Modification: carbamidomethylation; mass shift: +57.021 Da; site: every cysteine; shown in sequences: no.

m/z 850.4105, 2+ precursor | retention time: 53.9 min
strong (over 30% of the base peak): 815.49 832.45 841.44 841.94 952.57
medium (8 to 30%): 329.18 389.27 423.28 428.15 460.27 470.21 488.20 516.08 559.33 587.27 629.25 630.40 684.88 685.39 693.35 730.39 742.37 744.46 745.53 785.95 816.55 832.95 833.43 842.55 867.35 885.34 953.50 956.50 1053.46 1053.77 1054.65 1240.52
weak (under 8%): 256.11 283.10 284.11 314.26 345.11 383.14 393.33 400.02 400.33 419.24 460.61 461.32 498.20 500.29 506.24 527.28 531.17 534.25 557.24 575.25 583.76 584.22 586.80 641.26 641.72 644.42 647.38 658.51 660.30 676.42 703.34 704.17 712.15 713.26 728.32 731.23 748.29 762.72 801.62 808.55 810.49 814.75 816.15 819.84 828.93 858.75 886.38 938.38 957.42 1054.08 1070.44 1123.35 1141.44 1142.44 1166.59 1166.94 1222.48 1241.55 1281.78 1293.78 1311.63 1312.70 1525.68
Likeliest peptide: ESDSDLTHANAVATIR [99%]
Modified residues: none | Calculated monoisotopic mass: 1698.8173 Da | Bond coverage: 14 of 15 | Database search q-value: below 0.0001 | Protein match: Acetyl-CoA carboxylase (AB1Y20_014521, A0AB34IBJ9) | Protein positions: 2109-2124 | Order not fixed by the main ion series: T14-I15
Peak identities: b_3-H2O = 314.26; y_3 = 389.27; b_4 = 419.24; y_4 = 460.27; a_5 = 506.24; b_5-H2O = 516.08; b_5 = 534.25; y_5 = 559.33; b_6-H2O = 629.25; y_6 = 630.40; y_13 2+ = 684.88; b_7-H2O = 730.39; b_7-H2O 13C = 731.23; y_14 2+ = 742.37; y_7 = 744.46; y_7 13C = 745.53; b_7 = 748.29; y_15 2+ = 785.95; y_8 = 815.49; prec-H2O 2+ = 841.44; b_8-H2O = 867.35; b_8 = 885.34; b_8 13C = 886.38; b_9-H2O = 938.38; y_9 = 952.57; y_9 13C = 953.50; b_9 = 956.50; b_9 13C = 957.42; y_10 = 1053.77; b_10 = 1070.44; b_11 = 1141.44; b_11 13C = 1142.44; y_11 = 1166.59; b_12-H2O = 1222.48; b_12 = 1240.52; b_12 13C = 1241.55; y_12 = 1281.78; b_13 = 1311.63; b_13 13C = 1312.70; b_15 = 1525.68

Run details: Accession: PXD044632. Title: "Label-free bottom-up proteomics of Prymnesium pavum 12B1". The sample under study is from Prymnesium parvum. Experimental condition: strain: 12B1; material: lyophilized cell pellet; extract: tryptic peptides (urea/SDS lysate). The protease here was trypsin. Setup: Orbitrap Fusion, CID. MS2 resolution: low (0.5 m/z tolerance).